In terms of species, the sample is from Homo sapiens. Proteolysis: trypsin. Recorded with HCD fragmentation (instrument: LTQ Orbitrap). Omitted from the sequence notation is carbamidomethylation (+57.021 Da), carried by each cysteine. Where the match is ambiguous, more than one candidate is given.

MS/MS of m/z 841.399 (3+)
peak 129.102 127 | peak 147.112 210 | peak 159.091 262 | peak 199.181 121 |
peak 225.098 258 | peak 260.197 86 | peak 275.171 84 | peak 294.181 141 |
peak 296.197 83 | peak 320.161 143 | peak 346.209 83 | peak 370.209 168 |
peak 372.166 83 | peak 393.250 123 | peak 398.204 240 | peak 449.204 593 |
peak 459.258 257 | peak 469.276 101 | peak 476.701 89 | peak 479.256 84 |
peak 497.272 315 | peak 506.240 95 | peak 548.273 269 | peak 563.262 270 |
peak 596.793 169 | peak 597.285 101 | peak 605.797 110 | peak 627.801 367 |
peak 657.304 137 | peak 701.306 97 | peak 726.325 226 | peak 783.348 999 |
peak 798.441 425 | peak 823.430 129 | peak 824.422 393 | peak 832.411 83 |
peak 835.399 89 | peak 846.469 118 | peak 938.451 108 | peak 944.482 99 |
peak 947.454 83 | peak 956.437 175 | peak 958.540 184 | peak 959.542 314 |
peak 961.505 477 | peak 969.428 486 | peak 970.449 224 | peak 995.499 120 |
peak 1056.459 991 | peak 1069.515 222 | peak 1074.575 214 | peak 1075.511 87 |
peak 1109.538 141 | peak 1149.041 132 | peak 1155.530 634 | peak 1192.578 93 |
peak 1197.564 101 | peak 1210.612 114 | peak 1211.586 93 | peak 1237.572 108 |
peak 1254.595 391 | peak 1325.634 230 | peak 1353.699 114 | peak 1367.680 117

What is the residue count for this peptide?
Residue count: 24.

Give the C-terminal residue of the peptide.
It is lysine (K).

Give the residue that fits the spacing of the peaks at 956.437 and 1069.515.
Spacing 113.078 -> leucine or isoleucine (L/I), residue mass 113.084.

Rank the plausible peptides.
SGGPVVCNGQLQGIVSWGYGCAQK (0.99)

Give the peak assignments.
147.112 y1 +K
275.171 y2 +Q
346.209 y3 +A
506.240 y4 +C
563.262 y5 +G
726.325 y6 +Y
783.348 y7 +G
969.428 y8 +W
1056.459 y9 +S
1155.530 y10 +V
1325.634 y12 +GI
398.204 b5
497.272 b6 +V
657.304 b7 +C
956.437 b10 +NGQ
1069.515 b11 +L
1197.564 b12 +Q
1254.595 b13 +G
1367.680 b14 +I
129.102 y1-H2O
476.701 y8-NH3^2+
1237.572 b13-NH3
370.209 a5
469.276 a6
835.399 p-H2O^3+
296.197 int(PVV)
159.091 imm. W

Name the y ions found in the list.
y1, y2, y3, y4, y5, y6, y7, y8, y9, y10 and y12.